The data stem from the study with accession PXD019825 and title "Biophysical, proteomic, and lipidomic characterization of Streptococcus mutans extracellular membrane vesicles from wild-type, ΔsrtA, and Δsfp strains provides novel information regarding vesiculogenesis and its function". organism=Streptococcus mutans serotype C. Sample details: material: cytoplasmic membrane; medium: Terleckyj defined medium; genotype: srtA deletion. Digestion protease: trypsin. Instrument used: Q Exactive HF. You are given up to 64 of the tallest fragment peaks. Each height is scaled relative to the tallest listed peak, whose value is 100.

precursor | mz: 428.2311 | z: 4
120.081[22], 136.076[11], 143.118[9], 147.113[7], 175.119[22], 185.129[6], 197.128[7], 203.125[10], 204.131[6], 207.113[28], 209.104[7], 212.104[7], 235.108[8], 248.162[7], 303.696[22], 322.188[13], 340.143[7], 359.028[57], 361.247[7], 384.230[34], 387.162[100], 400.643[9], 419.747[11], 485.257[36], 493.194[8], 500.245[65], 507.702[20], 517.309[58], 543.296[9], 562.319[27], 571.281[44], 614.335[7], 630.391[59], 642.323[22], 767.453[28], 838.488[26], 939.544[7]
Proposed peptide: RDDLAAVMAHLAASLR, probability 0.90
PTMs: none | Calculated mass: 1708.9043 Da | Error: -5.2 ppm | Order not shown by the fragments: R1-D3, V7-M8, A12-L15
Peak annotations:
175.119,y_1
185.129,internal LA
209.104,internal AH
322.188,internal AHL
340.143,internal MAH
384.230,y_7 2+
387.162,b_3
419.747,y_8 2+
500.245,b_4
517.309,y_5
571.281,b_5
630.391,y_6
642.323,b_6
767.453,y_7
838.488,y_8